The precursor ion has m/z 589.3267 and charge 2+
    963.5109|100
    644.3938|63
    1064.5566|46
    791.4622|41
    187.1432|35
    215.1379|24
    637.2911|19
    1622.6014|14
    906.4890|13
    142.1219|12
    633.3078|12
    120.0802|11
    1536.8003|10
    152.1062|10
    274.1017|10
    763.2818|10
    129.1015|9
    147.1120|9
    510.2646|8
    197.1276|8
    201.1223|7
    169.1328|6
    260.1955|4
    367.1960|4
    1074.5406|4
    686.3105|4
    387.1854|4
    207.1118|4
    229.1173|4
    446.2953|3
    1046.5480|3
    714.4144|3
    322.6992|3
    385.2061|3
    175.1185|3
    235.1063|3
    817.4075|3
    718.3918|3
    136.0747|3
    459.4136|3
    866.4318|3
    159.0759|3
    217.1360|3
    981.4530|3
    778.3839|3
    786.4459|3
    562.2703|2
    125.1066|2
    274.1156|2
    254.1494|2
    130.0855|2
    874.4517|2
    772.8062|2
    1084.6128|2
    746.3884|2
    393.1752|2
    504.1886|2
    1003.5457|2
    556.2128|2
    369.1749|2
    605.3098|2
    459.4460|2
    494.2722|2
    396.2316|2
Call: LTGDFPTSVLK - 99%
Precursor error: -0.2 ppm
Share of listed intensity explained: 68%
Measured neutral mass: 1176.639 Da
Order taken from the database: P6-T7, S8-V9
What each peak is: {"y9": 963.5109, "y6": 644.3938, "y10": 1064.5566, "y7": 791.4622, "a2": 187.1432, "b2": 215.1379, "y8": 906.4890, "imm F": 120.0802, "int. TGD": 274.1017, "y1-18": 129.1015, "y1": 147.1120, "b2-18": 197.1276, "y2": 260.1955, "b4": 387.1854, "y4": 446.2953, "y10-18": 1046.5480, "y6^2+": 322.6992, "int. PTSV": 385.2061, "int. TG": 159.0759, "b3-18": 254.1494, "y1-17": 130.0855, "b4-18": 369.1749, "y7^2+": 396.2316}

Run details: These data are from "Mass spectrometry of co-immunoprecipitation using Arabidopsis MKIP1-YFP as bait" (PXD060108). The biological material was derived from Arabidopsis thaliana. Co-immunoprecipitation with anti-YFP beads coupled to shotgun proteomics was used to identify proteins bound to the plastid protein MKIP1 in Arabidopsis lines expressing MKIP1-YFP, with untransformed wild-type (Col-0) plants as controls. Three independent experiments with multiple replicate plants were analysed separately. Recorded for this sample: strain: Col-0; extract: anti-YFP co-immunoprecipitate. Proteolytic enzyme: trypsin. Analysis was carried out on Q Exactive. Processing: isotope clusters collapsed and converted to charge 1; other peaks left as measured.